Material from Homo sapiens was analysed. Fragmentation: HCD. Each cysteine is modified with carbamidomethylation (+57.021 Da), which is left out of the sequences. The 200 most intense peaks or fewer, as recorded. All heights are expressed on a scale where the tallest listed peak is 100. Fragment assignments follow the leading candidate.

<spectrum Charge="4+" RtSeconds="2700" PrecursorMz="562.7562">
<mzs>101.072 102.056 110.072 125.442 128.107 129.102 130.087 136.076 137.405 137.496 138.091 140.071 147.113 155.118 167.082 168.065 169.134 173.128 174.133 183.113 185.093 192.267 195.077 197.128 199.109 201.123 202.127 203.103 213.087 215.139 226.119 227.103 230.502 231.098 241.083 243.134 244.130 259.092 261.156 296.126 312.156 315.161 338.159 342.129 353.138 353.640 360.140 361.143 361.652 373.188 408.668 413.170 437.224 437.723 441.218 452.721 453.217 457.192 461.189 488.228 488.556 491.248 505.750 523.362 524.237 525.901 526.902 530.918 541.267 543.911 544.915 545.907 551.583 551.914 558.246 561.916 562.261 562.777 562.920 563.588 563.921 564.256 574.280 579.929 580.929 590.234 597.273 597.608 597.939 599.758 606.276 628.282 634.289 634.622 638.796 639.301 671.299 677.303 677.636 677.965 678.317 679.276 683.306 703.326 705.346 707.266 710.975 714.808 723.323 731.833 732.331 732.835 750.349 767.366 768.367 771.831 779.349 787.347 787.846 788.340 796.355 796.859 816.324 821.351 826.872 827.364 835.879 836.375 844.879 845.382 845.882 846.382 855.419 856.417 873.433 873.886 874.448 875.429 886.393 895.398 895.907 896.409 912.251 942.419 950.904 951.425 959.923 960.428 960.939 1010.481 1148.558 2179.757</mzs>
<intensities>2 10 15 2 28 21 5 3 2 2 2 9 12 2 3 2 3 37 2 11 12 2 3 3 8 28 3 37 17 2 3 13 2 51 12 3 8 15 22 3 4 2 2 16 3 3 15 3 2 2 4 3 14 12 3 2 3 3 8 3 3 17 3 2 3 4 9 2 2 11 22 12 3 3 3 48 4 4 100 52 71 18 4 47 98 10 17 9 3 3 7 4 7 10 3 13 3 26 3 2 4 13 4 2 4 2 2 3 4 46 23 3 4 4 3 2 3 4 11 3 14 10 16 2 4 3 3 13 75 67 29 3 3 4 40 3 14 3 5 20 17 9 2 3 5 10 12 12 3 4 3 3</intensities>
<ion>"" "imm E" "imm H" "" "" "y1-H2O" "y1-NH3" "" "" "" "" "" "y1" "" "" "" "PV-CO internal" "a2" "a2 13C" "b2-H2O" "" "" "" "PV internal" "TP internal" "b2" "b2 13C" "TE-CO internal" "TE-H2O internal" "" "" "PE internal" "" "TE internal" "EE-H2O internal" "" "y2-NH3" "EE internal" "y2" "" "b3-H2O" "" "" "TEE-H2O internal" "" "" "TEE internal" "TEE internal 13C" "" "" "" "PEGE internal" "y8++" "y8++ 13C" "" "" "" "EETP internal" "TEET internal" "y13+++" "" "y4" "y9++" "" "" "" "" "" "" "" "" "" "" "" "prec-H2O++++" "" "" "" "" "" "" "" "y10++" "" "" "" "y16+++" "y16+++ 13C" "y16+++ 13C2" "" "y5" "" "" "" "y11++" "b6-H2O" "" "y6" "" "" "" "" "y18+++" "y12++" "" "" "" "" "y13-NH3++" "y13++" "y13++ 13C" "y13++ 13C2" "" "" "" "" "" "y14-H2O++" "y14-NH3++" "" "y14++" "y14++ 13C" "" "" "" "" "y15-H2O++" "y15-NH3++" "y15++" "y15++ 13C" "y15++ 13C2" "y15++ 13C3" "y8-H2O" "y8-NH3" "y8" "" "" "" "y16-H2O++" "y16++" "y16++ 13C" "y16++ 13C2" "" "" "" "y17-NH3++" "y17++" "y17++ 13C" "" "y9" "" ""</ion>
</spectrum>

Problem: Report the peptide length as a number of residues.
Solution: Its length is 20 residues.

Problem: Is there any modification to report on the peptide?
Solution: No modification to report.

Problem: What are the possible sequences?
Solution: VTEETPEGEEHHPVADTENK
Confidence in the match: almost certain

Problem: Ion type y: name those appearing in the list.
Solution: y1, y2, y4, y5, y6, y8, y9, y10, y11, y12, y13, y14, y15, y16, y17 and y18.